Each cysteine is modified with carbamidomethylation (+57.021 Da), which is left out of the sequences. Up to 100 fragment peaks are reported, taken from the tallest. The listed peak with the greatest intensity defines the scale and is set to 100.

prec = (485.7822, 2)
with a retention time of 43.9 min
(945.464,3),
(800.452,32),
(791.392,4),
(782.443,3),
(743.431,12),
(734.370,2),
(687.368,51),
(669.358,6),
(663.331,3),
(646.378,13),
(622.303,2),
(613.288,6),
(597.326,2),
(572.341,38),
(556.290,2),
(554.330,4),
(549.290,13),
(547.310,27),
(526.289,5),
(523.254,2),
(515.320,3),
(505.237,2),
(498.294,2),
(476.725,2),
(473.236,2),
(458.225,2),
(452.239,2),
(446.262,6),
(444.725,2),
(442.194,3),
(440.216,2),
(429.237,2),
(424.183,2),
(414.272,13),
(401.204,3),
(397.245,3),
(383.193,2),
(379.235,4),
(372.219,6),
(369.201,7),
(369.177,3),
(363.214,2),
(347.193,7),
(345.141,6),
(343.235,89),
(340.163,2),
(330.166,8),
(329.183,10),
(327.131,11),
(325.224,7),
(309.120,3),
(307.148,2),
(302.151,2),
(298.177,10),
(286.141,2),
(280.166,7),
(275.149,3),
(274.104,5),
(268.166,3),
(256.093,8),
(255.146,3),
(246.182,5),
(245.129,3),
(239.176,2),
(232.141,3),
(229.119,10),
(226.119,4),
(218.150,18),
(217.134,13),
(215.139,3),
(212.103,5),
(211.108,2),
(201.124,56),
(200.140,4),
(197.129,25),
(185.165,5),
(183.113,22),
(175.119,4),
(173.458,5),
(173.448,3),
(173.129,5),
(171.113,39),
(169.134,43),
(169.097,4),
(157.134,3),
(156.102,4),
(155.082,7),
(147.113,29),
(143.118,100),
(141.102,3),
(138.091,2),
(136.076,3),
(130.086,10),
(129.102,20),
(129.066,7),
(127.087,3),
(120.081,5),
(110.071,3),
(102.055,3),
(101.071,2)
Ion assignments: 129.102 = y1-H2O, 130.086 = y1-NH3, 141.102 = int AP-CO, 143.118 = a2, 147.113 = y1, 169.097 = int AP, 169.134 = int PV-CO, 171.113 = b2, 197.129 = int PV, 246.182 = y2, 256.093 = int DGT-H2O, 268.166 = int APV, 274.104 = int DGT, 286.141 = int IDG, 325.224 = y3-H2O, 343.235 = y3, 345.141 = int DGTA, 397.245 = y4-NH3, 414.272 = y4, 498.294 = y5-NH3, 515.320 = y5, 554.330 = y6-H2O, 572.341 = y6, 669.358 = y7-H2O, 687.368 = y7, 782.443 = y8-H2O, 800.452 = y8
Peptide call: AVIDGTAPVK
Certainty: confident, 99%
Mods: none | Molecular formula: C43H75N11O14 | Calculated mass: 969.5495 Da | Precursor error: +0.4 ppm | Share of listed intensity explained: 56% | Bonds covered: 8 of 9 | Order not fixed by the main ion series: A1-V2
Probable second peptide in the scan: EVPVTVEAK (2+, m/z 486.27): 218.150 = y2, 229.119 = b2, 347.193 = y3, 446.262 = y4, 526.289 = b5, 547.310 = y5, 646.378 = y6, 743.431 = y7

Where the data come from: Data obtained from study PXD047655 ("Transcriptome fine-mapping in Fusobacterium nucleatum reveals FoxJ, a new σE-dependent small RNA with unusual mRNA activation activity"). Sample species: Fusobacterium nucleatum subsp. nucleatum ATCC 23726. Recorded for this sample: strain: ATCC 23726; material: cells; genome: NZ_CP028109.1. The digesting enzyme was trypsin. Instrument = Orbitrap Fusion; fragmentation = HCD.